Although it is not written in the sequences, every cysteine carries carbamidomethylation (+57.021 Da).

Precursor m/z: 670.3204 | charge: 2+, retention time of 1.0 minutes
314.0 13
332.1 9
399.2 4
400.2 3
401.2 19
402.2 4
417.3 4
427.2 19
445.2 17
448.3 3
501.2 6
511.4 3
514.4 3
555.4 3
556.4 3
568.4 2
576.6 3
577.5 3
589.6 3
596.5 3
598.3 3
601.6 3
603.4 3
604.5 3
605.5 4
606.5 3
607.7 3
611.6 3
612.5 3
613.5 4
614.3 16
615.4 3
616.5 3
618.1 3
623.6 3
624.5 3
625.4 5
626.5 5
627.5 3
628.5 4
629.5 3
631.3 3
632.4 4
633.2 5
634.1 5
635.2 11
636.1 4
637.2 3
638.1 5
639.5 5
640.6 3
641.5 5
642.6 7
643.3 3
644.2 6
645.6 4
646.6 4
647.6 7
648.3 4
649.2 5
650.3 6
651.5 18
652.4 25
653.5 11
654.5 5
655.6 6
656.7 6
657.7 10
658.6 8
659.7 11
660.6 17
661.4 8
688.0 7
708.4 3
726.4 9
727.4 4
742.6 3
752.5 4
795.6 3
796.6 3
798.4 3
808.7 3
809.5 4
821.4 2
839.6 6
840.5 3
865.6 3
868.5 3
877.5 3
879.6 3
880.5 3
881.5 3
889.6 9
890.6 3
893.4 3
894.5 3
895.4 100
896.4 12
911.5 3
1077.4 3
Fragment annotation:
y4	501.2
y5 +I	614.3
y7 +AI	798.4
y8 +P	895.4
b3 +DDT	332.1
b4 +I	445.2
b7 +PAI	726.4
b8 +I	839.6
b3-H2O	314.0
b4-H2O	427.2
b7-H2O	708.4
b8-H2O	821.4
a4	417.3
y5 M+1	615.4
b8 M+1	840.5
y8 M+1	896.4
Match: DDTIPAIITHDE (prob. 0.50); alternatively DDTIPALITHDE (prob. 0.50)
Mass alone cannot separate the I and L versions.
Neutral mass: 1338.626 Da

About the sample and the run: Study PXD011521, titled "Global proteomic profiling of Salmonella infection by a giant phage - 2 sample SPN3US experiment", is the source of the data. For digestion, trypsin was used. The peptides were measured on LTQ Orbitrap Velos. Fragment m/z values are accurate only to about 0.5.